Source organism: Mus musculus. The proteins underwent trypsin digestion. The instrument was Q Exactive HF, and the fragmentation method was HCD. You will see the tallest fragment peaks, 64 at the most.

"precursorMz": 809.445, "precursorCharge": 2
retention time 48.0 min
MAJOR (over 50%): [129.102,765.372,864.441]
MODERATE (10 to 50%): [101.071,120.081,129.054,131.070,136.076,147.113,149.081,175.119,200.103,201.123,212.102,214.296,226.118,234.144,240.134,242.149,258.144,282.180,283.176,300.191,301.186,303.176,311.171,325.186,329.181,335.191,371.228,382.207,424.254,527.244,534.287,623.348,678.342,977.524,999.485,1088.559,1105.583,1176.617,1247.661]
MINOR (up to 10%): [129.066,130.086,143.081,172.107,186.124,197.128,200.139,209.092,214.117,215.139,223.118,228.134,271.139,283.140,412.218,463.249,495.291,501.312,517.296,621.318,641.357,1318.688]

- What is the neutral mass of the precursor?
  First m/z − 1.00728, then × 2: 1616.875 Da.

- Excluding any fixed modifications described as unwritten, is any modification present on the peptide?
  No modification to report.

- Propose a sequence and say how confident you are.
  LSVAAAQLVSGSAQTSK (near certain)

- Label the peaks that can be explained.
  imm Q	101.071
y1-H2O	129.102
y1-NH3	130.086
int(AA)	143.081
y1	147.113
int(AQ-CO)	172.107
int(AQ)	200.103
b2	201.123
int(AAA)	214.117
y2	234.144
int(SVA-H2O)	240.134
int(QL)	242.149
int(SVA)	258.144
int(AAQ)	271.139
b3-H2O	282.180
b3	300.191
int(SVAA)	329.181
y3	335.191
b4	371.228
b5-H2O	424.254
y4	463.249
b6-H2O	495.291
y5	534.287
y6	621.318
b7-H2O	623.348
b7	641.357
y7	678.342
y8	765.372
y9	864.441
y10	977.524
y11-NH3	1088.559
y11	1105.583
y12	1176.617
y13	1247.661
y14	1318.688

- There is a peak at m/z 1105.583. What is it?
  Peak m/z 1105.583 -> y11: the last 11 residues (QLVSGSAQTSK), charge 1+.

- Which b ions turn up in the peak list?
  b2, b3, b4 and b7.

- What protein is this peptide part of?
  Coiled-coil domain-containing protein 14 (Ccdc14, Q8K2J4), residues 786 to 802.

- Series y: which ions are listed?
  y1, y2, y3, y4, y5, y6, y7, y8, y9, y10, y11, y12, y13 and y14.